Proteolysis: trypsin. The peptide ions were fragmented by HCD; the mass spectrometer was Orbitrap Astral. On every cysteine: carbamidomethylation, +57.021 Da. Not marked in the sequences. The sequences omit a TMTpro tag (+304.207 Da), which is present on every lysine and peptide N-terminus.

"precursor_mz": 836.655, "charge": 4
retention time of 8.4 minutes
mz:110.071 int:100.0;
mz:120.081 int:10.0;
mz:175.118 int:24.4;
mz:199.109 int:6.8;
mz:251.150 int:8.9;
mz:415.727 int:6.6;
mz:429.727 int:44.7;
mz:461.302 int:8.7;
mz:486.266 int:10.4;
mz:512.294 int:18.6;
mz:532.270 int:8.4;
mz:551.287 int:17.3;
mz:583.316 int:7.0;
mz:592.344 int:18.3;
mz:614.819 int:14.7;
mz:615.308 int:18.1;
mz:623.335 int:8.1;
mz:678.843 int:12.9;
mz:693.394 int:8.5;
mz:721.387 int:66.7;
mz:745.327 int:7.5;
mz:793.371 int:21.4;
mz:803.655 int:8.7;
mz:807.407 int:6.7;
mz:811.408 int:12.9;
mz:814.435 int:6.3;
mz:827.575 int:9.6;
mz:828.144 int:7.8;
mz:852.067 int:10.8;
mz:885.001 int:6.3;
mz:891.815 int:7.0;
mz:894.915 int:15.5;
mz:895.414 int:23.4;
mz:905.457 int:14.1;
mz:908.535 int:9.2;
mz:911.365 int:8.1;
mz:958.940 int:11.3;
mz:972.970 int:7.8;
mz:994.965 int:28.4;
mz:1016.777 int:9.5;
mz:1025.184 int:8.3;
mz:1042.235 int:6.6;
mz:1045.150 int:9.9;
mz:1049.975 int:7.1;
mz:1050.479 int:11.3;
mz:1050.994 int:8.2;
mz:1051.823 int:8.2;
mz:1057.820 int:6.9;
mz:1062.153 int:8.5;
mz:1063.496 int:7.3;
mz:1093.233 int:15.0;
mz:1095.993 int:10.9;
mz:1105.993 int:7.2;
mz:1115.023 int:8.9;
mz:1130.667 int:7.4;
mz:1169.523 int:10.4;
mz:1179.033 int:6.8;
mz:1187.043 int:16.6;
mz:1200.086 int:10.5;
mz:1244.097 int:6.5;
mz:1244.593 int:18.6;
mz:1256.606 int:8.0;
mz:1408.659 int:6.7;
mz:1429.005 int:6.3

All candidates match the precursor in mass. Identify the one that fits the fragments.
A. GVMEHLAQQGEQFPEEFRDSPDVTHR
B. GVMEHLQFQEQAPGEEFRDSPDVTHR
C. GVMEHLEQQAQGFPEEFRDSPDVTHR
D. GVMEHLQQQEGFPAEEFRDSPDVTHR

GVMEHLEQQAQGFPEEFRDSPDVTHR, listed as C. Matched b and y ions: 11 for A, 10 for B, 14 for C and 11 for D.

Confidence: confident, 99%
Peak labels: 175.118 is y(1) | 512.294 is y(4) | 811.408 is y(7) | 615.308 is y(10)++ | 894.915 is y(15)++ | 958.940 is y(16)++ | 1187.043 is y(20)++ | 461.302 is b(2) | 592.344 is b(3) | 721.387 is b(4) | 429.727 is b(5)++ | 486.266 is b(6)++ | 614.819 is b(8)++ | 678.843 is b(9)++ | 1049.975 is y(18)-NH3++ | 693.394 is a(4) | 251.150 is internal HL | 110.071 is imm(H) | 120.081 is imm(F) | 895.414 is y(15)++ 13C | 1050.479 is y(18)-NH3++ 13C